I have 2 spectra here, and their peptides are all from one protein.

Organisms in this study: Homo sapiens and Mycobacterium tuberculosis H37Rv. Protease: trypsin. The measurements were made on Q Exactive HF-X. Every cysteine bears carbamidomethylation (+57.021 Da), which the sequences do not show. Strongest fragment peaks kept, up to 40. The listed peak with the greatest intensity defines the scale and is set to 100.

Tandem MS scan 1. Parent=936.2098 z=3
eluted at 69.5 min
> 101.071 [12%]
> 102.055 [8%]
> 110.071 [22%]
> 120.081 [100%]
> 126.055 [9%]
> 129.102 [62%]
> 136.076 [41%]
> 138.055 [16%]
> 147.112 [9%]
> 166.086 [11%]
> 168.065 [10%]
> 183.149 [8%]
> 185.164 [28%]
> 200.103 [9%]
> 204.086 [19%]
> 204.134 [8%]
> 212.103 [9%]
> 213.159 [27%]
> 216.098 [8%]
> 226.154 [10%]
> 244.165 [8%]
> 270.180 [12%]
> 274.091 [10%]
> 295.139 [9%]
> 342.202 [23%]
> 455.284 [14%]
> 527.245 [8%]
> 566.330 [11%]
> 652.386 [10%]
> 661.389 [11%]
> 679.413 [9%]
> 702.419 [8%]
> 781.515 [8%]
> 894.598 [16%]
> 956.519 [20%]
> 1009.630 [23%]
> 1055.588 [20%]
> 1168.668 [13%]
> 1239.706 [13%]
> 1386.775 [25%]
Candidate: IVELVKVLDPNTVFALVNYISFKGK
P(correct): 99%
Annotation:
> 101.071 [12%] "?"
> 102.055 [8%] "immonium E"
> 110.071 [22%] "?"
> 120.081 [100%] "immonium F"
> 126.055 [9%] "?"
> 129.102 [62%] "y1-H2O+"
> 136.076 [41%] "immonium Y"
> 138.055 [16%] "?"
> 147.112 [9%] "y1+"
> 166.086 [11%] "?"
> 168.065 [10%] "?"
> 183.149 [8%] "?"
> 185.164 [28%] "a2+"
> 200.103 [9%] "?"
> 204.086 [19%] "?"
> 204.134 [8%] "y2+"
> 212.103 [9%] "internal PN"
> 213.159 [27%] "b2+"
> 216.098 [8%] "internal NT"
> 226.154 [10%] "?"
> 244.165 [8%] "?"
> 270.180 [12%] "?"
> 274.091 [10%] "?"
> 295.139 [9%] "?"
> 342.202 [23%] "b3+"
> 455.284 [14%] "b4+"
> 527.245 [8%] "?"
> 566.330 [11%] "y5+"
> 652.386 [10%] "b12-H2O++"
> 661.389 [11%] "b12++"
> 679.413 [9%] "y6+"
> 702.419 [8%] "?"
> 781.515 [8%] "b7+"
> 894.598 [16%] "b8+"
> 956.519 [20%] "y8+"
> 1009.630 [23%] "b9+"
> 1055.588 [20%] "y9+"
> 1168.668 [13%] "y10+"
> 1239.706 [13%] "y11+"
> 1386.775 [25%] "y12+"

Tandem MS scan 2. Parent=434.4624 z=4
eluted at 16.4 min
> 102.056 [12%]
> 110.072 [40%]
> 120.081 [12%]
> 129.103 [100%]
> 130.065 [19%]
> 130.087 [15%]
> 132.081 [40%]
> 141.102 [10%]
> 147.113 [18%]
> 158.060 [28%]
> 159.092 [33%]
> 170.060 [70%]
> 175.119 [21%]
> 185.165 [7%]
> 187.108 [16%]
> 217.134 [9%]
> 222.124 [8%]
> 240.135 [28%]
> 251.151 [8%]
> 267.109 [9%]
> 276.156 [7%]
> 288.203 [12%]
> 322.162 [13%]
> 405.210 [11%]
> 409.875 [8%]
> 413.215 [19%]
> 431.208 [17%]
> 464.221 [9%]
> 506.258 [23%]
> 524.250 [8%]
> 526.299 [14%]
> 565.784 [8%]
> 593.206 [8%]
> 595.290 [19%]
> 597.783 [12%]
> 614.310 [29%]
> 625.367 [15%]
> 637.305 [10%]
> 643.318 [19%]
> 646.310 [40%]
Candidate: WEKPFEM[Oxidation]KHTTER
P(correct): 99%
Annotation:
> 102.056 [12%] "immonium E"
> 110.072 [40%] "immonium H"
> 120.081 [12%] "immonium F"
> 129.103 [100%] "?"
> 130.065 [19%] "?"
> 130.087 [15%] "?"
> 132.081 [40%] "?"
> 141.102 [10%] "?"
> 147.113 [18%] "?"
> 158.060 [28%] "?"
> 159.092 [33%] "immonium W"
> 170.060 [70%] "?"
> 175.119 [21%] "y1+"
> 185.165 [7%] "?"
> 187.108 [16%] "?"
> 217.134 [9%] "?"
> 222.124 [8%] "?"
> 240.135 [28%] "?"
> 251.151 [8%] "?"
> 267.109 [9%] "?"
> 276.156 [7%] "?"
> 288.203 [12%] "?"
> 322.162 [13%] "y5++"
> 405.210 [11%] "y3+"
> 409.875 [8%] "?"
> 413.215 [19%] "?"
> 431.208 [17%] "y10+++"
> 464.221 [9%] "?"
> 506.258 [23%] "y4+"
> 524.250 [8%] "y8++"
> 526.299 [14%] "?"
> 565.784 [8%] "y9-CH4SO++"
> 593.206 [8%] "?"
> 595.290 [19%] "?"
> 597.783 [12%] "y9++"
> 614.310 [29%] "y10-CH4SO++"
> 625.367 [15%] "?"
> 637.305 [10%] "y10-H2O++"
> 643.318 [19%] "y5+"
> 646.310 [40%] "y10++"

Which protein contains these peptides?
Alpha-1-antiproteinase (SERPINA1, P34955, Bos taurus).

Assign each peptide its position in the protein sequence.
IVELVKVLDPNTVFALVNYISFKGK (191-215), WEKPFEMKHTTER (216-228).

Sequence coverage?
Coverage 9% (38/416 residues).